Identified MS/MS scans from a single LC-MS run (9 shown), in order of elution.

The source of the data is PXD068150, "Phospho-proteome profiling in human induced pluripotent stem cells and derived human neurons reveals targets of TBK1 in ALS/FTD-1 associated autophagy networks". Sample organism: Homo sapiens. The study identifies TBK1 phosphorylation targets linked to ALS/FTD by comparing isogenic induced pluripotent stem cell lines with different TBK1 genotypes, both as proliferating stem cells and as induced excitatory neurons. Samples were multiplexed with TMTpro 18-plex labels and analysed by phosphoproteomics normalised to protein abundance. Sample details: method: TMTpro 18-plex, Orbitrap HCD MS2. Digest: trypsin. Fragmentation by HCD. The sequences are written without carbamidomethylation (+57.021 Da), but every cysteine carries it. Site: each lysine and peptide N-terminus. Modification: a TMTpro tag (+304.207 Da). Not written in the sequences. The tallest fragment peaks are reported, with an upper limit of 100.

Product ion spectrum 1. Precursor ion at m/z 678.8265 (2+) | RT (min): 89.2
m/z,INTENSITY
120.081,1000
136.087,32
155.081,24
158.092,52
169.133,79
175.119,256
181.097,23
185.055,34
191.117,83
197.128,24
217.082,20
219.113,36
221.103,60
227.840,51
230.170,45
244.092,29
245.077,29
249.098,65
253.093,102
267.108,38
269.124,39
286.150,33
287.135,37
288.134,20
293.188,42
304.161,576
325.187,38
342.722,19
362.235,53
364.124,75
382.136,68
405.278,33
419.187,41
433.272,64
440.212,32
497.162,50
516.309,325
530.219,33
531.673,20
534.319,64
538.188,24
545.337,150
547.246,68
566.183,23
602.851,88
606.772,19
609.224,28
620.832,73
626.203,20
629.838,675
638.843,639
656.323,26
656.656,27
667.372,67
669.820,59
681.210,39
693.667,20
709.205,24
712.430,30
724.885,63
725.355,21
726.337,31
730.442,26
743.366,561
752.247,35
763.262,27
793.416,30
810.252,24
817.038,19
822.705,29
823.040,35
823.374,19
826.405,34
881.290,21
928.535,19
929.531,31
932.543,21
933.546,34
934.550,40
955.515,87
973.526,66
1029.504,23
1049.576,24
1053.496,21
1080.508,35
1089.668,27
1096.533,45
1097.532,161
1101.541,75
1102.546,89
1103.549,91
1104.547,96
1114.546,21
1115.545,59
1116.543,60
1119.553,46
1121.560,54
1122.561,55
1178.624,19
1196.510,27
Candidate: GAT[Phospho]PVQDER, probability 99%
Mods: phosphorylation on T3; Monoisotopic mass: 1355.6407 Da; Explained intensity: 39%; From protein: Protein IWS1 homolog (IWS1, Q96ST2); Protein positions: 15-23
Marked peaks:
158.092  y1-NH3
175.119  y1
286.150  y2-H2O
287.135  y2-NH3
304.161  y2
325.187  internal PVQ
362.235  b1
405.278  a2
419.187  y3
433.272  b2
440.212  internal PVQD
516.309  b3-H3PO4
530.219  y4-NH3
547.246  y4
629.838  parent-H3PO4^2
669.820  parent-H2O^2
712.430  b5-H3PO4
725.355  y6-H2O
726.337  y6-NH3
743.366  y6
826.405  y7-H3PO4
955.515  b7-H3PO4
1053.496  b7

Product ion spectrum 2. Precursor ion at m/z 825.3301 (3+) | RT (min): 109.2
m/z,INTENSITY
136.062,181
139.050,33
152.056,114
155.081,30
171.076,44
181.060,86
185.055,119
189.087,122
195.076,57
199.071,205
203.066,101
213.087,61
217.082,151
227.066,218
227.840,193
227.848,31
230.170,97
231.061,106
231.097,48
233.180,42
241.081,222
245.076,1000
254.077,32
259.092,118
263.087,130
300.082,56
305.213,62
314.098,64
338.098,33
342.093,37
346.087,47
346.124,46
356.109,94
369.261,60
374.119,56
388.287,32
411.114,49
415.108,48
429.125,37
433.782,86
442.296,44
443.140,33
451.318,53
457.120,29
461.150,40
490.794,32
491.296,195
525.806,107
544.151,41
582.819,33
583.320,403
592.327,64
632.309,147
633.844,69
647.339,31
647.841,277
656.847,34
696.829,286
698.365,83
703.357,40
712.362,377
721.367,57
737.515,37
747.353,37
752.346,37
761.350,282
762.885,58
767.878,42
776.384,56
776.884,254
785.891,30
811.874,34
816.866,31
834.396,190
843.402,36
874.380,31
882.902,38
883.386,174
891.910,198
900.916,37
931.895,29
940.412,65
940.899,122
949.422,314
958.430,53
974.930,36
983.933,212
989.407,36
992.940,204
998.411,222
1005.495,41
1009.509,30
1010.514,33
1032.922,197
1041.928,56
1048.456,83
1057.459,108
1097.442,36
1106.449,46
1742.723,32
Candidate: KEDS[Phospho]DEEEDDDSEED, probability 99%
Mods: phosphorylation on S4; Monoisotopic mass: 2472.9674 Da; Explained intensity: 69%; From protein: Nucleolin (NCL, P19338); Protein positions: 142-156
Marked peaks:
185.055  internal DS-H2O
189.087  internal SE-CO
199.071  internal SE-H2O
203.066  internal DS
217.082  internal SE
231.061  internal DD
231.097  internal EE-CO
241.081  internal EE-H2O
245.076  y2-H2O
259.092  internal EE
263.087  y2
305.213  tag ion
346.087  internal DDD
346.124  internal SEE
369.261  b1^2
374.119  y3-H2O
433.782  b2^2
461.150  y4-H2O
491.296  b3^2
525.806  b4-H3PO4^2
583.320  b5-H3PO4^2
632.309  b5^2
647.841  b6-H3PO4^2
696.829  b6^2
712.362  b7-H3PO4^2
737.515  b1
752.346  b7-H2O^2
761.350  b7^2
776.884  b8-H3PO4^2
816.866  b8-H2O^2
834.396  b9-H3PO4^2
874.380  b9-H2O^2
883.386  b9^2
891.910  b10-H3PO4^2
931.895  b10-H2O^2
940.899  b10^2
949.422  b11-H3PO4^2
989.407  b11-H2O^2
992.940  b12-H3PO4^2
998.411  b11^2
1032.922  b12-H2O^2
1041.928  b12^2
1057.459  b13-H3PO4^2
1097.442  b13-H2O^2
1106.449  b13^2

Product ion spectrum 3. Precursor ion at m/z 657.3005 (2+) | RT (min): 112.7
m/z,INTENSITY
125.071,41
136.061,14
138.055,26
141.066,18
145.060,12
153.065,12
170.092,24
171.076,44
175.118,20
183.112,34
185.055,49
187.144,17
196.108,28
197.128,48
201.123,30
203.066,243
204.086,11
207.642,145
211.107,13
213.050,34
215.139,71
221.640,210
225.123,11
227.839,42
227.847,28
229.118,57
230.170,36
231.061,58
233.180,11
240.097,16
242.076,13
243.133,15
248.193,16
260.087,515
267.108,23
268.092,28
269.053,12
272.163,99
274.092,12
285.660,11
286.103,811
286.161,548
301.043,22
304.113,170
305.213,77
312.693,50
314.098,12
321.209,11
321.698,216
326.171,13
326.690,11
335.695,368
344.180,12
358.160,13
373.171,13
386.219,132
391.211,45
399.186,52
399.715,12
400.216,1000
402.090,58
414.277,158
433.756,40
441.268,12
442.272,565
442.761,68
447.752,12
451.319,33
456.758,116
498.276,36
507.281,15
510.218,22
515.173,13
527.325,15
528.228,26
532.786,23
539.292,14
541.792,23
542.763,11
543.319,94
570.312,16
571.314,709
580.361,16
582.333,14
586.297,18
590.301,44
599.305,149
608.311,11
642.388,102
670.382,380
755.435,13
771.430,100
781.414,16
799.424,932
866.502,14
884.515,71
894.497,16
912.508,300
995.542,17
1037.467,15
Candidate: HEVEITS[Phospho]D, probability 98%
Mods: phosphorylation on S7; Monoisotopic mass: 1312.5873 Da; Explained intensity: 56%; From protein: LINE-1 type transposase domain-containing protein 1 (L1TD1, Q5T7N2); Protein positions: 456-463
Marked peaks:
187.144  internal IT-CO
197.128  internal IT-H2O
201.123  internal EV-CO
203.066  y2-H3PO4
211.107  internal EV-H2O
215.139  internal IT
225.123  internal EI-H2O
229.118  internal EV
243.133  internal EI
269.053  internal TS[Phospho]
301.043  y2
304.113  y3-H3PO4
305.213  tag ion
326.171  internal EIT-H2O
344.180  internal EIT
358.160  internal EVE
391.211  b4-H2O^2
400.216  b4^2
402.090  y3
414.277  a1
442.272  b1
447.752  b5-H2O^2
456.758  b5^2
498.276  b6-H2O^2
507.281  b6^2
515.173  y4
541.792  b7-H3PO4^2
543.319  a2
571.314  b2
608.311  parent-H3PO4^2
642.388  a3
670.382  b3
771.430  a4
781.414  b4-H2O
799.424  b4
884.515  a5
894.497  b5-H2O
912.508  b5
995.542  b6-H2O

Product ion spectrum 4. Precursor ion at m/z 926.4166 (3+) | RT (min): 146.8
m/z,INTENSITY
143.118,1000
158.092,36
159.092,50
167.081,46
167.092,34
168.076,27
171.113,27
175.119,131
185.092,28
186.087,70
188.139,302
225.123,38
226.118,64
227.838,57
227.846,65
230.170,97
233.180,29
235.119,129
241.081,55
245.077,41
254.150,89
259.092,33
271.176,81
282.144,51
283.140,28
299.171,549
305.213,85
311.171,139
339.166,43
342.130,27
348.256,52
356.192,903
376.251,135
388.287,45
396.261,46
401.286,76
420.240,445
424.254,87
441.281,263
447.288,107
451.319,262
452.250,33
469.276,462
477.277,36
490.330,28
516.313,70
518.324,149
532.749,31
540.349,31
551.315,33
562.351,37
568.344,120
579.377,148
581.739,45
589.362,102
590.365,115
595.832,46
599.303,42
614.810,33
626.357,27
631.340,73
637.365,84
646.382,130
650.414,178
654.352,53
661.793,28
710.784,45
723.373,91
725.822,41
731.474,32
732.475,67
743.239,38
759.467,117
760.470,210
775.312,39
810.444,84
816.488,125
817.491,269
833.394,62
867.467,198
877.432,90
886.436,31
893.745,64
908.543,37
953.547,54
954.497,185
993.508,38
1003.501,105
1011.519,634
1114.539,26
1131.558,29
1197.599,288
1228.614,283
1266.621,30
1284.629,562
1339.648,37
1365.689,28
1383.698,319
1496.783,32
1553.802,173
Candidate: DPHS[Phospho]PEDEEQPQGLSDDDILR at M+1, probability 90%
Mods: phosphorylation on S4; Monoisotopic mass: 2775.2197 Da; Explained intensity: 15%; From protein: Zinc finger CCCH domain-containing protein 18 (ZC3H18, Q86VM9); Protein positions: 10-30
Marked peaks:
158.092  y1-NH3
175.119  y1
271.176  y2-NH3
305.213  tag ion
401.286  y3
420.240  b1
516.313  y4
532.749  b7-H3PO4^2
581.739  b7^2
614.810  y11^2
626.357  a3
631.340  y5
654.352  b3
661.793  b9-H3PO4^2
710.784  b9^2
723.373  b4-H3PO4
725.822  b10-H3PO4^2
833.394  y7
1003.501  y9
1114.539  y10-NH3
1131.558  y10
1228.614  y11
1339.648  y12-NH3

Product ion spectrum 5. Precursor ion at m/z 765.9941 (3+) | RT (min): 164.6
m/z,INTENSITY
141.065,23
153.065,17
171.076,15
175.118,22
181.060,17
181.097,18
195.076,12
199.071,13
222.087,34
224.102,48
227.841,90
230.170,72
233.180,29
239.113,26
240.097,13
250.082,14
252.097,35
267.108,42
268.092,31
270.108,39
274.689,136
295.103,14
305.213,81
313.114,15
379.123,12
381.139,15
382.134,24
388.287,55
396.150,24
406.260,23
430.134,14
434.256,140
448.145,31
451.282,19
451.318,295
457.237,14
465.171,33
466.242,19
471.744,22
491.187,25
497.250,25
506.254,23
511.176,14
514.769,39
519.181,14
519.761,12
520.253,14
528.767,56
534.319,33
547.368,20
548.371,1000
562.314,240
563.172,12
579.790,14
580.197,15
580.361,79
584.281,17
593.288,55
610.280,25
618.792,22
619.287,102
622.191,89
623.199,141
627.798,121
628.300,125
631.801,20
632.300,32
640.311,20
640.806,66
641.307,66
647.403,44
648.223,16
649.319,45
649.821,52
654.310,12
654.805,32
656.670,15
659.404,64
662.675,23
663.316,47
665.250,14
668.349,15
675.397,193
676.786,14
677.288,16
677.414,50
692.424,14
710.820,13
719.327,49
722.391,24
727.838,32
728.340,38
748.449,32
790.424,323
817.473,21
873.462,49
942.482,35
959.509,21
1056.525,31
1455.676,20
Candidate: EQLDT[Phospho]S[Phospho]NES[Phospho]AEPK, probability 95%
Mods: phosphorylation on T5, phosphorylation on S6 and phosphorylation on S9; Monoisotopic mass: 2294.9607 Da; Explained intensity: 50%; From protein: Tripartite motif-containing protein 44 (TRIM44, Q96DX7); Protein positions: 315-327
Marked peaks:
274.689  y2^2
305.213  tag ion
406.260  a1
434.256  b1
451.318  y1
534.319  a2
548.371  y2
562.314  b2
647.403  a3
659.404  y3-H2O
675.397  b3
677.414  y3
748.449  y4
790.424  b4
817.473  y5-H3PO4
873.462  b5-H3PO4

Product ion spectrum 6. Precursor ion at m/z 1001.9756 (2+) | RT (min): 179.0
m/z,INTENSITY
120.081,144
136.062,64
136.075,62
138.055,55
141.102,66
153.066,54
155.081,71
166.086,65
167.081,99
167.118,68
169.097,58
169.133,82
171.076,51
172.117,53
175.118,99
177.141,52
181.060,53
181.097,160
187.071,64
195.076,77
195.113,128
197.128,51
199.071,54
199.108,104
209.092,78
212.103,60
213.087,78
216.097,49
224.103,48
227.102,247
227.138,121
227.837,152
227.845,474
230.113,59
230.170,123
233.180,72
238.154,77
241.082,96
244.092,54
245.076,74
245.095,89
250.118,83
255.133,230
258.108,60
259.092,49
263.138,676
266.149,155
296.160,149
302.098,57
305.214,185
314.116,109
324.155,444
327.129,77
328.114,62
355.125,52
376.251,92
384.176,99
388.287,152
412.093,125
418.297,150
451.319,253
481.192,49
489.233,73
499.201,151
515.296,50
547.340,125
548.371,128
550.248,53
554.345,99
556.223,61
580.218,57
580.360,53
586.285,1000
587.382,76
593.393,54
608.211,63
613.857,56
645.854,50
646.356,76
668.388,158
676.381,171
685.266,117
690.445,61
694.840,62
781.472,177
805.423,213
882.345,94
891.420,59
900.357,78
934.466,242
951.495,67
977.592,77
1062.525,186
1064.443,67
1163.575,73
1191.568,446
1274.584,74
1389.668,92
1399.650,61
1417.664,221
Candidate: IEEEEQEPEPPEPF, probability 99%
Mods: only the fixed ones; Monoisotopic mass: 2001.9380 Da; Explained intensity: 38%; From protein: 26S proteasome non-ATPase regulatory subunit 1 (PSMD1, Q99460); Protein positions: 935-948
Marked peaks:
120.081  imm. F
166.086  y1
263.138  y2
305.214  tag ion
324.155  internal PEP
418.297  b1
489.233  y4
547.340  b2
550.248  internal PEPPE
586.285  y5
676.381  b3
805.423  b4
934.466  b5
1062.525  b6
1163.575  a7
1191.568  b7
1389.668  a9
1399.650  b9-H2O
1417.664  b9

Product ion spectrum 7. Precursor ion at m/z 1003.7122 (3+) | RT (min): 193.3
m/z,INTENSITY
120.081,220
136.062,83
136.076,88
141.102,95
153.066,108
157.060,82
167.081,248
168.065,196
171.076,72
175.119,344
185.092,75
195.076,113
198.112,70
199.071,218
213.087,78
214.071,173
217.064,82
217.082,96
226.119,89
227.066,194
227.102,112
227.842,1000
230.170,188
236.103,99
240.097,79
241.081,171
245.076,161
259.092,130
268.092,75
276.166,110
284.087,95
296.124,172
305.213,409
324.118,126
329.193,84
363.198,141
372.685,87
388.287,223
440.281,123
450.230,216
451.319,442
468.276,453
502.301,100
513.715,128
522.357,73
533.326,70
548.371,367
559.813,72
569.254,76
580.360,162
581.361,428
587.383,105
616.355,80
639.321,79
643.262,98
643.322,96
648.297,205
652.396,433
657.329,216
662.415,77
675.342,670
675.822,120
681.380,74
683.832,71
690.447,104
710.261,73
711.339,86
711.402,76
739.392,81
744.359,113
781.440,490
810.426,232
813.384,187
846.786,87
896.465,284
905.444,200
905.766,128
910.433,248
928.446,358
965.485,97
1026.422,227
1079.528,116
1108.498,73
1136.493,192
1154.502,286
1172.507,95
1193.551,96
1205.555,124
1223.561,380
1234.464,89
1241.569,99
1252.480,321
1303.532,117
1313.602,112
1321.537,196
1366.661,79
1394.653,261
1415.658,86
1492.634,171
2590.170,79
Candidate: YLAEDS[Phospho]NM[Oxidation]S[Phospho]VPS[Phospho]EPSS[Phospho]PQSSTR, probability 98%
Mods: phosphorylation on S6, oxidation on M8, phosphorylation on S9, phosphorylation on S12 and phosphorylation on S16; Monoisotopic mass: 3008.1163 Da; Explained intensity: 35%; From protein: Serine/threonine-protein kinase PRP4 homolog (PRP4K, Q13523); Protein positions: 554-575
Marked peaks:
136.076  imm. Y
175.119  y1
276.166  y2
305.213  tag ion
363.198  y3
372.685  y7-H3PO4^2
440.281  a1
450.230  y4
468.276  b1
513.715  y9^2
581.361  b2
652.396  b3
657.329  y6-H2O
675.342  y6
710.261  y12^2
744.359  y7-H3PO4
781.440  b4
896.465  b5
928.446  y9-H3PO4
965.485  b6-H3PO4
1026.422  y9
1079.528  b7-H3PO4
1321.537  y12-H3PO4
1492.634  b10-H3PO4

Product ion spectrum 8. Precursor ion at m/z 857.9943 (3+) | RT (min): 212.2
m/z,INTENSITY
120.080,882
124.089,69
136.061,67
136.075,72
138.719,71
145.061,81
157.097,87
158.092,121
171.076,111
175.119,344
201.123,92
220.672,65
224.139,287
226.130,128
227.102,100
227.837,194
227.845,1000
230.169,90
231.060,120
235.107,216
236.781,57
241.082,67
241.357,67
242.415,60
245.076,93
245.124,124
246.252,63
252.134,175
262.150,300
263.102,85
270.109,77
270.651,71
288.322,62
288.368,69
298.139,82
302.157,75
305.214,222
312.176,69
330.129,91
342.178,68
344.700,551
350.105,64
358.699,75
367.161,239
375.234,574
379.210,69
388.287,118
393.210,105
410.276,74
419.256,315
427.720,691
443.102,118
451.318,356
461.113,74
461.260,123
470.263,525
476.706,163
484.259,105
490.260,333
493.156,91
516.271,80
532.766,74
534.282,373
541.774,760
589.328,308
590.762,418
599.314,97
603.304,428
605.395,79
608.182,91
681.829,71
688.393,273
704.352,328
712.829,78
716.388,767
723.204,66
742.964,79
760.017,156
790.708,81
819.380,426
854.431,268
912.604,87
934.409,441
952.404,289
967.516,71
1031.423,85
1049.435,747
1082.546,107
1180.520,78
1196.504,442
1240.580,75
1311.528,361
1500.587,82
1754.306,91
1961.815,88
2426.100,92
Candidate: NDS[Phospho]LS[Phospho]S[Phospho]LDFDDDDVDLSR, probability 99%
Mods: phosphorylation on S3, phosphorylation on S5 and phosphorylation on S6; Monoisotopic mass: 2570.9665 Da; Explained intensity: 45%; From protein: Adenomatous polyposis coli protein (APC, P25054); Protein positions: 1859-1876
Marked peaks:
120.080  imm. F
158.092  y1-NH3
175.119  y1
201.123  internal LS
231.060  internal DD
235.107  internal DF-CO
245.124  y2-NH3
262.150  y2
263.102  internal DF
305.214  tag ion
330.129  internal DDV
375.234  y3
419.256  b1
461.113  internal DDDD
490.260  y4
493.156  internal DFDD
516.271  b2-H2O
534.282  b2
589.328  y5
603.304  b3-H3PO4
704.352  y6
716.388  b4-H3PO4
819.380  y7
934.409  y8
1031.423  y9-H2O
1049.435  y9
1196.504  y10
1311.528  y11

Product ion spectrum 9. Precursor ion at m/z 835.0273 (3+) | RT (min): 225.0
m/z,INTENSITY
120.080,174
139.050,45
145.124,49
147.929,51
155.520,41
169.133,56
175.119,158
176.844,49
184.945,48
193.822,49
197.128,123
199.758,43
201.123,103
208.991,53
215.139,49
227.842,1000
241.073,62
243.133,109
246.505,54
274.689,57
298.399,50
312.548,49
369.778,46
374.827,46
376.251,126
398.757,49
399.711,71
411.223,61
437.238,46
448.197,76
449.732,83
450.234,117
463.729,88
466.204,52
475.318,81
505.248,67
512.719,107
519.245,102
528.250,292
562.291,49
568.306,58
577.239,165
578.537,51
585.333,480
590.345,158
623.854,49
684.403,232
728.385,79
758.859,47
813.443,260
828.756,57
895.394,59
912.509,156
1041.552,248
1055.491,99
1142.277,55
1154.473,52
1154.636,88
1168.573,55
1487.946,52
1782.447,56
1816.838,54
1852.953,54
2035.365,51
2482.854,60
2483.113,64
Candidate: AVDS[Phospho]S[Phospho]S[Phospho]EEIEVEVPVVDR, probability 95%
Mods: phosphorylation on S4, phosphorylation on S5 and phosphorylation on S6; Monoisotopic mass: 2502.0542 Da; Explained intensity: 31%; From protein: Soluble lamin-associated protein of 75 kDa (FAM169A, Q9Y6X4); Protein positions: 632-649
Marked peaks:
175.119  y1
376.251  b1
411.223  internal PVVD
475.318  b2
568.306  y5-NH3
585.333  y5
590.345  b3
684.403  y6
813.443  y7
912.509  y8
1041.552  y9
1154.636  y10